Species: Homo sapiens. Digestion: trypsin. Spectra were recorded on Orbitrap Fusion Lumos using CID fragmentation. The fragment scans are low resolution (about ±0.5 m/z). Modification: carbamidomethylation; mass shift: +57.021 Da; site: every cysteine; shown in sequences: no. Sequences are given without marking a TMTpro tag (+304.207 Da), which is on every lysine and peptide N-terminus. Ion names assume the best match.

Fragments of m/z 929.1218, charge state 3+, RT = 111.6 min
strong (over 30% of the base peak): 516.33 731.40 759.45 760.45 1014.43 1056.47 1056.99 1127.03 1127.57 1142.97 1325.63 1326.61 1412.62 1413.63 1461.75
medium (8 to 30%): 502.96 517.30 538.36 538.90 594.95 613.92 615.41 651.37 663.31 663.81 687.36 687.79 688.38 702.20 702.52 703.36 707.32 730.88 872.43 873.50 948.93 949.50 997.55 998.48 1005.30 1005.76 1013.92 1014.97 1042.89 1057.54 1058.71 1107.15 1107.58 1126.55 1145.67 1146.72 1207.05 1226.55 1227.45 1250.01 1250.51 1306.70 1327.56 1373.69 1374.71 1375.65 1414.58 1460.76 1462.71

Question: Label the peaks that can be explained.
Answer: y4 516.33, y5 615.41, y6 702.52, y7 759.45, y8 872.43, y10 1145.67, y12 1373.69, y12++ 687.36, y13 1460.76, y13++ 730.88, b5 997.55, b8 1226.55, b9 1325.63, b10 1412.62, b15++ 1014.43, b18-H2O++ 1126.55, y4 M+1 517.30, y7 M+1 760.45, y8 M+1 873.50, b8 M+1 1227.45, b9 M+1 1326.61, y12 M+1 1374.71, b10 M+1 1413.63

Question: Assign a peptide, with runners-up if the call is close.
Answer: WDNNYGDGVSPMSWIGSVDILR, probability 0.99

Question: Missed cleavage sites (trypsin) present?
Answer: The peptide contains none.

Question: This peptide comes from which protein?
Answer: Protein-glutamine gamma-glutamyltransferase 2 (TGM2, P21980), residues 241 to 262.

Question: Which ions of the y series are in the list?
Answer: y4, y5, y6, y7, y8, y10, y12 and y13.

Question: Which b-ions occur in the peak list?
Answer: b5, b8, b9, b10 and b15.